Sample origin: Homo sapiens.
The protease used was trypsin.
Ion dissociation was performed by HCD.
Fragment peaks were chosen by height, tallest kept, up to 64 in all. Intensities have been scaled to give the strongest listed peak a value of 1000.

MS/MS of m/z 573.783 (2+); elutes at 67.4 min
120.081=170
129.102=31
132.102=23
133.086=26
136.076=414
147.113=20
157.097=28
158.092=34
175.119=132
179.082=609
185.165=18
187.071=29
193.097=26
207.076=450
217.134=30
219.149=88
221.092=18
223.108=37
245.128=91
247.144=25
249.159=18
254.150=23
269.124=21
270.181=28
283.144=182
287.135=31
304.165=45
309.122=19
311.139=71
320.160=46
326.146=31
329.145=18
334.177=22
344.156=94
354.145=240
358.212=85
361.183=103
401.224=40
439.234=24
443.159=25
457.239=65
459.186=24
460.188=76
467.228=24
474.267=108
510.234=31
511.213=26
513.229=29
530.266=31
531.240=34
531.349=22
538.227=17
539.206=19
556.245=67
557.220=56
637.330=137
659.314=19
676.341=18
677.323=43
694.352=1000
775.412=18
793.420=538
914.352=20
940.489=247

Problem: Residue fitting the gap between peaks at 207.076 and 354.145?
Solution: Observed difference: 147.069. Matching residue: phenylalanine (F). Residue mass: 147.068.

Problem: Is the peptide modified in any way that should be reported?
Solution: Reportable modification: yes; carbamylation on the N-terminus.

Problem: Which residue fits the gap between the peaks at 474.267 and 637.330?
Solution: The peaks are 163.063 apart, matching tyrosine (Y) with residue mass 163.063.

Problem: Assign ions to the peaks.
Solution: 120.081 immonium F, 129.102 internal-VG-CO, 136.076 immonium Y, 157.097 internal-VG, 158.092 y1-NH3, 175.119 y1, 179.082 a1, 187.071 internal-GE, 193.097 internal-GY-CO, 207.076 b1, 219.149 internal-FV-CO, 221.092 internal-GY, 247.144 internal-FV, 287.135 y2-NH3, 304.165 y2, 320.160 internal-VGY, 326.146 a2, 334.177 internal-GYL, 344.156 y3-NH3, 354.145 b2, 361.183 y3, 457.239 y4-NH3, 467.228 internal-FVGY, 474.267 y4, 510.234 b4, 637.330 y5, 676.341 y6-H2O, 677.323 y6-NH3, 694.352 y6, 775.412 y7-H2O, 793.420 y7, 940.489 y8

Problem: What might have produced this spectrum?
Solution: [Carbamyl]-YFVGYLGER - 0.99

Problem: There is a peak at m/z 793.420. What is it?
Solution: m/z 793.420, ion y7, the last 7 residues (VGYLGER), charge 1+.

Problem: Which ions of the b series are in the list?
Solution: b1, b2 and b4.

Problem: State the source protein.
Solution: Arachidonate 5-lipoxygenase-activating protein (ALOX5AP, P20292), residues 97 to 105.